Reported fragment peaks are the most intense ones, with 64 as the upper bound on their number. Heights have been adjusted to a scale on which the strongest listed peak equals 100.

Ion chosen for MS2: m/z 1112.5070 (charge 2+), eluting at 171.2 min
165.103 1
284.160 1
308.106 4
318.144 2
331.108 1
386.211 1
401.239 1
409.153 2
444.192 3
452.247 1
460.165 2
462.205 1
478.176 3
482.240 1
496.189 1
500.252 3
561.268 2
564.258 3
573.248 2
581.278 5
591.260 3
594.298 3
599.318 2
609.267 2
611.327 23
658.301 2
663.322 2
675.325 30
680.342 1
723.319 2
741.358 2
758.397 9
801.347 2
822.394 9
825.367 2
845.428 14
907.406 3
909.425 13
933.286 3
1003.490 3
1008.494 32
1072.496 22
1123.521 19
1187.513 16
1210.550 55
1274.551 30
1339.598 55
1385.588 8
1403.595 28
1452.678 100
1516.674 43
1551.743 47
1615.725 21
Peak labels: y5 at 675.325, y6 +F at 822.394, y7 +S at 909.425, y8 +Y at 1072.496, y9 +D at 1187.513, y10 +S at 1274.551, y11 +E at 1403.595, y12 +L at 1516.674, y13 +V at 1615.725, b2 +FC[Carbamidomethyl] at 308.106, b3 +T at 409.153, b4 +S at 496.189, b5 +L at 609.267, y5-CH4SO at 611.327, y5-NH3 at 658.301, y6-CH4SO at 758.397, y7-CH4SO at 845.428, y8-CH4SO at 1008.494, y9-CH4SO at 1123.521, y10-CH4SO at 1210.550, y11-CH4SO at 1339.598, y11-H2O at 1385.588, y12-CH4SO at 1452.678, y13-CH4SO at 1551.743, b4-H2O at 478.176, b5-H2O at 591.260, a5 at 581.278, int(TSLV) at 401.239, int(C[Carbamidomethyl]TSL) at 462.205
Proposed peptide: FC[Carbamidomethyl]TSLVLESDYSFPQM[Oxidation]QR
Certainty: confident, 99%
PTMs: carbamidomethylation on C2 and oxidation on M16 | Molecular formula: C97H146N24O32S2 | Calculated mass: 2222.9976 Da | Error: +0.8 ppm | Matched intensity: 93% | Organism: Toxoplasma gondii | Precursor neutral mass: 2222.999 Da | Residues whose order the peaks leave open: F1-C2, P14-R18

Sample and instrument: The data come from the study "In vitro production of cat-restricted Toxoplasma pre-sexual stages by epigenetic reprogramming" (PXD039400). Organisms in this study: Homo sapiens and Toxoplasma gondii RH. The sample: strain: RH AP2XII-1 mAID / AP2XI-2 mAID; material: infected human foreskin fibroblast cells; genotype: AP2XII-1 and AP2XI-2 conditional double knockdown (auxin-inducible degron); treatment: indole-3-acetic acid (AP2 depletion); time: 48 h; medium: DMEM with 10% fetal bovine serum. Protein cleavage by trypsin. Measured on Q Exactive HF.